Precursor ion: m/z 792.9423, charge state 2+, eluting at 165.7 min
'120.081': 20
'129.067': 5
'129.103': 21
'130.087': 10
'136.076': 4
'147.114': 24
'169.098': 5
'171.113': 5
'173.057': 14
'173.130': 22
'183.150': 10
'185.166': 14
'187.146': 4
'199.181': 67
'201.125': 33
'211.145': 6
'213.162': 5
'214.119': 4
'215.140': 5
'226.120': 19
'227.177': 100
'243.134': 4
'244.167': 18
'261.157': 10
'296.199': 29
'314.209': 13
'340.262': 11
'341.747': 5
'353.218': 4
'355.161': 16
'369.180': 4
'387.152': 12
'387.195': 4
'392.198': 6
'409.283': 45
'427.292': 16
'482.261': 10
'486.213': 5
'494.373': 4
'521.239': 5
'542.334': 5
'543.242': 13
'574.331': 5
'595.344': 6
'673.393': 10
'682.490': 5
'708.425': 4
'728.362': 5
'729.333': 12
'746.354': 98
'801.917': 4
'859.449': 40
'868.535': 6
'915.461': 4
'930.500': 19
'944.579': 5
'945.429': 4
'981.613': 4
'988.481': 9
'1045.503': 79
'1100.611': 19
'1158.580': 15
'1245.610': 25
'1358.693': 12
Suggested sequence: ILLSIGELPQEMNK
Probability: 0.99
Calculated monoisotopic mass: 1583.8593 Da; Backbone bonds with an ion: 11 of 13; Neutral mass: 1583.870 Da
Ion assignments:
* 129.10 = y1-H2O
* 130.09 = y1-NH3
* 147.11 = y1
* 171.11 = internal-IG
* 173.13 = internal-LS-CO
* 183.15 = internal-LP-CO
* 199.18 = a2
* 201.13 = internal-LS
* 211.15 = internal-LP
* 215.14 = internal-EL-CO
* 226.12 = internal-PQ
* 227.18 = b2
* 243.13 = internal-EL
* 261.16 = y2
* 296.20 = internal-LLS-H2O
* 314.21 = internal-LLS
* 340.26 = b3
* 355.16 = internal-PQE
* 392.20 = y3
* 409.28 = b4-H2O
* 427.29 = b4
* 521.24 = y4
* 708.43 = b7-H2O
* 729.33 = y6-NH3
* 746.35 = y6
* 859.45 = y7
* 988.48 = y8
* 1045.50 = y9
* 1158.58 = y10
* 1245.61 = y11
* 1358.69 = y12

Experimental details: Sample source (organism): Homo sapiens. Sample details: method: Q Exactive, LC-MS/MS. The technique used to fragment the peptides was HCD.